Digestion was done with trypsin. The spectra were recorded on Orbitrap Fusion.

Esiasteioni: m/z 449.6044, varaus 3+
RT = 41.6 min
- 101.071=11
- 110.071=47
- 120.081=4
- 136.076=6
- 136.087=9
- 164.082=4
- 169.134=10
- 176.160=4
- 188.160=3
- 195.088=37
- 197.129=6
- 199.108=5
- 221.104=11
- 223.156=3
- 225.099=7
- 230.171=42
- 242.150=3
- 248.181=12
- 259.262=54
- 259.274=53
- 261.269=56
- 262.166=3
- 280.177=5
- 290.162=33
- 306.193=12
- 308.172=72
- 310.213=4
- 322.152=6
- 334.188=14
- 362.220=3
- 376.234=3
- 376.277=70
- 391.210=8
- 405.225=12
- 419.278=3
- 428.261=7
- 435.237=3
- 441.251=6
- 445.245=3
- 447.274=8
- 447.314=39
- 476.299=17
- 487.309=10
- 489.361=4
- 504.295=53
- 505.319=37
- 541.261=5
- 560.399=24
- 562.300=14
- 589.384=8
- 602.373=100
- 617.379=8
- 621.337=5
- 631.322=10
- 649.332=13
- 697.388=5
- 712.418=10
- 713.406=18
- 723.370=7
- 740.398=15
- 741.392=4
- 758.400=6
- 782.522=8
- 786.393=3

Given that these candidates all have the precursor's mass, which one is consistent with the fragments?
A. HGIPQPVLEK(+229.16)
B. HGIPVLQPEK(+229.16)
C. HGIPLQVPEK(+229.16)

B, i.e. HGIPVLQPEK(+229.16). Counting the matched b and y ions gives 5 for A, 8 for B and 6 for C.

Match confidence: 99%
Peaks accounted for:
mz,ion
376.277,y1
505.319,y2
602.373,y3
195.088,b2
308.172,b3
405.225,b4
504.295,b5
617.379,b6
487.309,y2-H2O
712.418,y4-H2O
713.406,y4-NH3
290.162,b3-H2O
280.177,a3
476.299,a5
589.384,a6
169.134,int(PV-CO)
197.129,int(PV)
242.150,int(LQ)
310.213,int(IPV)
101.071,immonium Q
110.071,immonium H
230.171,tag ion